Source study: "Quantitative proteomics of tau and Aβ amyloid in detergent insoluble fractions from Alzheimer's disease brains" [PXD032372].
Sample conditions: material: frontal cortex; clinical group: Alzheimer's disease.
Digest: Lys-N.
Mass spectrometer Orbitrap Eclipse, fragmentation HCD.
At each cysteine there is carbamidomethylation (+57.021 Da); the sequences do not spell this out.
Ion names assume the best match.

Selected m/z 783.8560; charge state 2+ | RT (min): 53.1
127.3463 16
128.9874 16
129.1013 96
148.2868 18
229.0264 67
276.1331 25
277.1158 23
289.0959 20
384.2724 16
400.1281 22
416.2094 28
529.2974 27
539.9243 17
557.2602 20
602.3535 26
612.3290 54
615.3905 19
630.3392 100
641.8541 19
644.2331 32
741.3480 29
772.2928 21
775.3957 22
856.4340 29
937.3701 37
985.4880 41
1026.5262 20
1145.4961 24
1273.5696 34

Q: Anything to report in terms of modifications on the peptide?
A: No modification to report.

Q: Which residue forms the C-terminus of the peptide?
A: It is phenylalanine (F).

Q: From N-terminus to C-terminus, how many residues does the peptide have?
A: Number of residues: 13.

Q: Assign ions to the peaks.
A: {"y7+": 937.3701, "b4+": 416.2094, "b5+": 529.2974, "b6+": 630.3392, "b8+": 856.4340, "b9+": 985.4880, "b10+": 1145.4961, "b11+": 1273.5696, "y2-H2O+": 276.1331, "y2-NH3+": 277.1158, "b6-H2O+": 612.3290, "internal-CQ": 289.0959, "internal-PEECQ": 644.2331, "internal-PEECQQ": 772.2928}

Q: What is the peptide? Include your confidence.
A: KADTLTPEECQQF (prob. 0.99)

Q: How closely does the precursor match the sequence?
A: m/z (calc) = 783.8589; error = -3.7 ppm.